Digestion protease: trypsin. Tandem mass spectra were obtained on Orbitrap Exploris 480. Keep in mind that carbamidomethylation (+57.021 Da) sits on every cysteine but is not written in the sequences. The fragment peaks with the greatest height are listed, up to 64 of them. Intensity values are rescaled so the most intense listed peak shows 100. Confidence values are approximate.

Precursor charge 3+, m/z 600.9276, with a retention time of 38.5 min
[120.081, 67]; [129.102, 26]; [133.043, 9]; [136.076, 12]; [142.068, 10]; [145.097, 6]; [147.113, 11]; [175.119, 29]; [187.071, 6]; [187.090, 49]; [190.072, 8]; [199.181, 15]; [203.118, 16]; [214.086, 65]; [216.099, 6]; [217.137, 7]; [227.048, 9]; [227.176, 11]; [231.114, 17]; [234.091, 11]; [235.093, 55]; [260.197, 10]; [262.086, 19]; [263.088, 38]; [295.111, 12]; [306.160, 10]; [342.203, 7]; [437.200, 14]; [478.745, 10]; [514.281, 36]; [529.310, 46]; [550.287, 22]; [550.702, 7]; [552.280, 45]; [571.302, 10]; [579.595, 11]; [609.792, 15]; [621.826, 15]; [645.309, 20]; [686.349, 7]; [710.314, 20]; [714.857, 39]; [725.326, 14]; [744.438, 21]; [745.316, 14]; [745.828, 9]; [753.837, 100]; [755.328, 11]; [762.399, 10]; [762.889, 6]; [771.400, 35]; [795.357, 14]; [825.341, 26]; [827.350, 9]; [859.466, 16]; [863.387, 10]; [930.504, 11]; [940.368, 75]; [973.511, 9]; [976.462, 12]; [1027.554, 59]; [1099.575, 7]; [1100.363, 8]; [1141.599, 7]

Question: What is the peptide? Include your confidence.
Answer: FM[Oxidation]GCADFGHGGGYRPR
Estimated probability: 99%

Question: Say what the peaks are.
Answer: 120.081 (imm. F), 133.043 (imm. C(cam)), 136.076 (imm. Y), 175.119 (y1), 231.114 (b2-CH4SO), 295.111 (b2), 478.745 (y9(2+)), 552.280 (y10(2+)), 579.595 (p-CH4SO(3+)), 609.792 (y11(2+)), 645.309 (y12(2+)), 725.326 (y13(2+)), 745.316 (y14-NH3(2+)), 753.837 (y14(2+)), 762.399 (y7), 795.357 (y15-CH4SO(2+)), 827.350 (y15(2+))